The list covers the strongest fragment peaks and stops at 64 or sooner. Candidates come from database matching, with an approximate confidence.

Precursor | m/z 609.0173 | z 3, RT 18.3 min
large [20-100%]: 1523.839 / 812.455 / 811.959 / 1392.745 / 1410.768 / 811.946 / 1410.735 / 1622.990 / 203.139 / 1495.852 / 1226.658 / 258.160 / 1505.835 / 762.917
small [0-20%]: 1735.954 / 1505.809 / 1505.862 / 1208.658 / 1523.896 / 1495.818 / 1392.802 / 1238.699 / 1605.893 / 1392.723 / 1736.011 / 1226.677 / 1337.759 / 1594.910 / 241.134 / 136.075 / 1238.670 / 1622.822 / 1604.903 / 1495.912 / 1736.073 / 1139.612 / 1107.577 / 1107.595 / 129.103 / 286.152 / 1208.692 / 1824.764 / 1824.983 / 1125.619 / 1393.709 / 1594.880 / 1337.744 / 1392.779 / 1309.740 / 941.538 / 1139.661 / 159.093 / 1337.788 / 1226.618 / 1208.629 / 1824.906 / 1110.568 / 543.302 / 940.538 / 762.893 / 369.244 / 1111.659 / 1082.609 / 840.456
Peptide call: WVKELQRQASPSIVIA
Certainty: almost certain
PTMs: none; Formula: C83H137N23O23; Calculated monoisotopic mass: 1824.0258 Da; Protein match: Ras-related protein Rab-5B (RAB5B, P61020); Measured neutral mass: 1824.030 Da
Peaks accounted for: 203.139 (y2) | 286.152 (b2) | 543.302 (b4) | 940.538 (b7) | 1139.612 (b9) | 1226.658 (b10) | 1410.735 (b12) | 1523.839 (b13) | 811.959 (b14++) | 1736.011 (b15) | 1208.658 (b10-H2O) | 1392.745 (b12-H2O) | 1393.709 (b12-NH3) | 1505.835 (b13-H2O) | 1604.903 (b14-H2O) | 1605.893 (b14-NH3) | 258.160 (a2) | 159.093 (imm W) | 812.455 (b14++ isotope) | 941.538 (b7 isotope)

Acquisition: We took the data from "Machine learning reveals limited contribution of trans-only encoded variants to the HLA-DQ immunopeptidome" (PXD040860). The material is from Homo sapiens. Experimental condition: run type: fraction series; strain: IHW09090; material: HLA-homozygous B lymphoblastoid cells; medium: RPMI with 15% fetal bovine serum and sodium pyruvate; extract: HLA-DQ-bound peptides (SPVL3 antibody affinity eluate); fraction: RP-HPLC fraction 21. Protease digestion: not performed. What were the spectra measured on? TripleTOF 5600.